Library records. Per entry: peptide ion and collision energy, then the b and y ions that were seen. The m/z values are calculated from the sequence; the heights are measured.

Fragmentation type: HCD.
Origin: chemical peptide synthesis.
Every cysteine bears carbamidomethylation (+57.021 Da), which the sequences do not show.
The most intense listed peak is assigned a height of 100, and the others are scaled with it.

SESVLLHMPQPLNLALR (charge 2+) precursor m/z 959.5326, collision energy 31
175.119 3 y1
217.082 3 b2
304.114 5 b3
359.240 2 y3
403.182 7 b4
516.266 7 b5
576.832 2 y10²⁺
629.350 2 b6
645.361 8 y11²⁺
701.903 3 y12²⁺
758.445 3 y13²⁺
766.409 17 b7
796.504 9 y7
851.495 5 y15²⁺
897.450 16 b8
924.562 2 y8
1021.615 100 y9
1122.561 2 b10
1152.656 39 y10
1289.715 41 y11
1402.799 15 y12
1515.883 4 y13

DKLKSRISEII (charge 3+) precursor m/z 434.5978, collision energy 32
132.102 99 y1
244.129 20 b2
245.186 5 y2
357.213 14 b3
364.724 3 b6²⁺
365.727 1 y6²⁺
421.266 4 b7²⁺
464.782 11 b8²⁺
485.308 2 b4
529.304 100 b9²⁺
585.846 24 b10²⁺
728.441 1 b6
841.525 1 b7
928.557 4 b8
1057.600 12 b9

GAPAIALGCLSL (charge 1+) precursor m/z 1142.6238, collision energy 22
297.156 3 b4
410.240 9 b5
481.277 23 b6
492.249 2 y4
549.270 2 y5
594.361 60 b7
651.382 28 b8
662.354 33 y6
733.391 37 y7
811.413 46 b9
846.475 10 y8
924.497 100 b10
1011.529 72 b11
1014.565 70 y10
1085.602 1 y11

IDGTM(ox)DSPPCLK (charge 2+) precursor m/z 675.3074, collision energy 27
147.113 12 y1
229.118 17 b2
260.197 9 y2
286.140 7 b3
387.187 6 b4
420.228 7 y3
482.217 17 y8²⁺
517.280 19 y4
532.741 13 y9²⁺
534.223 4 b5
561.252 18 y10²⁺
614.333 100 y5
618.765 18 y11²⁺
649.250 9 b6
701.365 47 y6
736.282 8 b7
816.392 47 y7
833.335 3 b8
963.427 35 y8
1064.475 5 y9
1090.418 3 b10
1121.497 25 y10
1203.502 3 b11
1236.524 21 y11

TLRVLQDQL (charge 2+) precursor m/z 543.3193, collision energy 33
132.102 21 y1
215.139 13 b2
235.658 1 b4²⁺
260.160 8 y2
292.200 4 b5²⁺
356.229 11 b6²⁺
371.240 36 b3
375.187 3 y3
413.743 22 b7²⁺
470.309 26 b4
477.772 1 b8²⁺
503.246 1 y4
583.393 93 b5
711.451 100 b6
826.478 92 b7
871.500 10 y7
954.537 29 b8
984.584 1 y8

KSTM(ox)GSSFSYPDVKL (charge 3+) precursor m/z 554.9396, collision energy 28
132.102 76 y1
260.197 13 y2
286.176 52 y5²⁺
359.265 17 y3
367.708 10 y6²⁺
465.205 6 b9²⁺
474.292 4 y4
571.345 100 y5
608.271 5 b6
695.303 16 b7
734.408 19 y6
821.440 24 y7
842.371 14 b8
929.403 24 b9
1055.541 3 y9
1092.467 7 b10

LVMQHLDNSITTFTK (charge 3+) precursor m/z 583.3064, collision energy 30
147.113 36 y1
213.160 46 b2
248.160 38 y2
299.166 2 y5²⁺
305.163 1 b5²⁺
344.200 2 b3
395.229 17 y3
476.239 3 b8²⁺
496.277 18 y4
519.755 5 b9²⁺
597.324 65 y5
609.318 9 b5
638.830 80 y11²⁺
702.859 8 y12²⁺
710.408 17 y6
722.402 3 b6
768.380 100 y13²⁺
797.440 9 y7
801.403 2 b14²⁺
817.914 43 y14²⁺
837.429 5 b7
911.483 13 y8
951.472 3 b8
1026.510 26 y9
1038.504 11 b9
1139.594 19 y10
1276.653 14 y11

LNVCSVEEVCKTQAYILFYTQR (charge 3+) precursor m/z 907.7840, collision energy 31
175.119 12 y1
228.134 100 b2
303.178 5 y2
327.203 28 b3
404.225 14 y3
487.233 6 b4
567.289 26 y4
574.265 5 b5
673.334 4 b6
714.357 46 y5
766.417 4 y12²⁺
774.363 3 b13²⁺
802.376 4 b7
827.441 55 y6
846.432 6 y13²⁺
895.967 5 y14²⁺
931.419 3 b8
940.525 30 y7
960.488 5 y15²⁺
1025.009 6 y16²⁺
1030.487 4 b9
1074.543 6 y17²⁺
1103.588 30 y8
1118.059 12 y18²⁺
1174.625 26 y9
1198.075 9 y19²⁺
1247.609 6 y20²⁺
1302.684 10 y10
1403.732 15 y11
1691.857 4 y13

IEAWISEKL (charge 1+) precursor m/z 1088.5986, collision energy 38
132.102 3 y1
243.134 100 b2
260.197 25 y2
314.171 86 b3
476.271 10 y4
500.250 18 b4

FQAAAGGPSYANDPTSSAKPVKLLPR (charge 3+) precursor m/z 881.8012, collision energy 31
175.119 15 y1
272.172 31 y2
276.134 100 b2
347.171 75 b3
385.256 13 y3
418.208 20 b4
498.340 6 y4
626.435 9 y5
697.430 38 y13²⁺
811.965 8 y15²⁺
822.556 72 y7
847.483 20 y16²⁺
950.651 10 y8
1021.057 20 y19²⁺
1049.568 26 y20²⁺
1078.079 20 y21²⁺
1113.598 22 y22²⁺
1184.635 11 y24²⁺
1393.853 75 y13
1622.922 8 y15
1693.960 8 y16

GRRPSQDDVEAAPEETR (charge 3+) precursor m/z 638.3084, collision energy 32
175.119 9 y1
185.619 3 b3²⁺
214.130 1 b2
276.167 37 y2
277.662 2 b5²⁺
316.156 9 y5²⁺
341.691 1 b6²⁺
351.674 1 y6²⁺
370.231 4 b3
399.204 54 b7²⁺
405.209 6 y3
456.718 100 b8²⁺
506.252 5 b9²⁺
534.252 2 y4
570.773 17 b10²⁺
606.292 11 b11²⁺
631.305 26 y5
641.810 22 b12²⁺
690.337 1 b13²⁺
702.342 10 y6
754.858 14 b14²⁺
772.347 2 y14²⁺
773.379 16 y7
797.401 2 b7
819.379 32 b15²⁺
850.398 2 y15²⁺
869.903 2 b16²⁺
902.421 11 y8
912.428 2 b8
1001.490 27 y9
1116.517 14 y10
1231.544 1 y11
1282.613 1 b12
1543.687 1 y14

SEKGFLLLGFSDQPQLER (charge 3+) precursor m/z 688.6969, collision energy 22
175.119 10 y1
217.082 3 b2
304.162 12 y2
321.682 38 y5²⁺
385.711 3 y6²⁺
388.221 6 b7²⁺
417.246 10 y3
443.225 5 y7²⁺
444.763 10 b8²⁺
473.274 16 b9²⁺
486.741 15 y8²⁺
545.304 5 y4
546.808 10 b10²⁺
549.267 4 b5
560.275 16 y9²⁺
588.786 22 y10²⁺
590.324 12 b11²⁺
642.357 100 y5
645.328 16 y11²⁺
647.838 12 b12²⁺
662.351 16 b6
701.870 4 y12²⁺
711.867 22 b13²⁺
770.416 17 y6
775.435 43 b7
824.422 3 b15²⁺
880.965 3 b16²⁺
885.442 25 y7
888.519 24 b8
945.540 28 b9
972.474 37 y8
1092.609 8 b10
1119.543 7 y9
1176.564 20 y10
1179.641 3 b11
1294.668 2 b12
1422.726 6 b13

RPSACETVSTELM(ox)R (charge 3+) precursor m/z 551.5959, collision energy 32
175.119 15 y1
254.161 6 b2
286.634 6 b5²⁺
322.154 5 y2
333.168 3 y5²⁺
341.193 4 b3
351.155 6 b6²⁺
376.684 3 y6²⁺
401.679 29 b7²⁺
412.230 21 b4
435.238 24 y3
451.213 5 b8²⁺
494.729 6 b9²⁺
564.281 31 y4
572.261 35 b5
665.329 32 y5
701.304 50 b6
752.361 100 y6
802.351 65 b7
851.429 17 y7
901.420 17 b8
952.477 4 y8
988.452 3 b9